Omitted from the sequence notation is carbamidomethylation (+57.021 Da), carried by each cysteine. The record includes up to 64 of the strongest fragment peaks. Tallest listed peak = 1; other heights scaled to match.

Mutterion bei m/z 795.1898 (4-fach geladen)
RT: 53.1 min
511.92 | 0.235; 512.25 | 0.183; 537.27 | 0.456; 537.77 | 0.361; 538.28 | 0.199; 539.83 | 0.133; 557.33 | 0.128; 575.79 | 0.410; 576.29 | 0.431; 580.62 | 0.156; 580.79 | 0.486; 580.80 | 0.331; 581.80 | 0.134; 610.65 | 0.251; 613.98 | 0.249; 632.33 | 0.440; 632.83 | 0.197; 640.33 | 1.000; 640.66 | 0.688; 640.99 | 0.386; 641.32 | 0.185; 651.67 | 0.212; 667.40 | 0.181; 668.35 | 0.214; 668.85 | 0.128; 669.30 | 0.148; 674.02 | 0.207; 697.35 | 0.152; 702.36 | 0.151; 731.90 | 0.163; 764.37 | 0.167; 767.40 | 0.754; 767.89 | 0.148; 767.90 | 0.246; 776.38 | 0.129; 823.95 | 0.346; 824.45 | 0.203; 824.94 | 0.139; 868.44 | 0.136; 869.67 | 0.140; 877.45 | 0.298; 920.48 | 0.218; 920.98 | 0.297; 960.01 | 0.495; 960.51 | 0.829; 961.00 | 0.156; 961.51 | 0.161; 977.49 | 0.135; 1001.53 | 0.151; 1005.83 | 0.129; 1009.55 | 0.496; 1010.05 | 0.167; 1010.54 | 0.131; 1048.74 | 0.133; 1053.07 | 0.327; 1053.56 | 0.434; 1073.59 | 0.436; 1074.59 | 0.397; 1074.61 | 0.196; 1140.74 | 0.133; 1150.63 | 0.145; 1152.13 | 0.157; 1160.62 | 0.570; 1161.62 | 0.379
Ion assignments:
764.37 → y7
877.45 → y8
1073.59 → y10
1160.62 → y11
1150.63 → b11
575.79 → b11++
731.90 → b14++
767.40 → b15++
823.95 → b16++
960.51 → b19++
640.66 → b19+++
1009.55 → b20++
1053.56 → b21++
920.48 → b9-H2O
632.33 → b12++ or y6-H2O
1161.62 → y11 isotope
Best hit: SNLKEHAASLVIAQALSNAVSPVLNTSFAPK
Conf.: 90%
Competing matches: -
Explained intensity: 38%
Protein match: Ubiquinol-cytochrome-c reductase complex core protein 2, mitochondrial (P43265)
Residues: 316-346
Measured neutral mass: 3176.730 Da

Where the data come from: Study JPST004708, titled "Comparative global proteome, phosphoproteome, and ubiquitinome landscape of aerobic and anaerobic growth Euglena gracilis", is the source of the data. The sample was taken from Euglena gracilis. Recorded for this sample: strain: NIES-48; material: cells; treatment: anaerobic (sealed, dark, no shaking, 2 days); medium: nitrogen-free modified Cramer-Myers medium pH 3.5; extract: K-epsilon-GG ubiquitin remnant peptide enrichment; method: timsTOF HT, 60 min gradient, DDA. Cleaved with trypsin. Fragment masses are of low resolution, good to about 0.5 m/z.